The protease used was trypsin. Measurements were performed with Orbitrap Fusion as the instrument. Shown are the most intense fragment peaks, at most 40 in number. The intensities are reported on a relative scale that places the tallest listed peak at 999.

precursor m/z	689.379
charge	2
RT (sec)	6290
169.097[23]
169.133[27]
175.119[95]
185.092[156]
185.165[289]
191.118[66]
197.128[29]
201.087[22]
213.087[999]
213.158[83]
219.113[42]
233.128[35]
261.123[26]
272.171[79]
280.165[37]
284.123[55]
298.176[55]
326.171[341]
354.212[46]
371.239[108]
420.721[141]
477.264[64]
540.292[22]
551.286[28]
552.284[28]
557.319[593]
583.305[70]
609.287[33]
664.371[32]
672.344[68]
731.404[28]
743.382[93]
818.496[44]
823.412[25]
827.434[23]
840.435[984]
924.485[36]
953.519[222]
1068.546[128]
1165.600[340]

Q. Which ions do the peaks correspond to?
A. y1 +R = 175.12, y3 +PV = 371.24, y4 +W = 557.32, y5 +D = 672.34, y6 +A = 743.38, y7 +P = 840.44, y7++ = 420.72, y8 +L = 953.52, y8++ = 477.26, y9 +D = 1068.55, y10 +P = 1165.60, y10++ = 583.31, b2 +IV = 213.16, y3-NH3 = 354.21, y4-NH3 = 540.29, y7-NH3 = 823.41, a2 = 185.17, internal PA = 169.10, internal VP-CO = 169.13, internal PD-CO = 185.09, internal VP = 197.13, internal PD = 213.09, internal PAD = 284.12, internal PDL = 326.17, internal PDLPAD = 609.29

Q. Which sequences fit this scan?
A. IVPDLPADWPVR 99%
Probable second peptide in the scan: FAFEKFPGSEPYLTTAMK/3 at m/z 688.68, with b2 = 219.11, y5 = 551.29, y6 = 664.37, y7 = 827.43, y8 = 924.49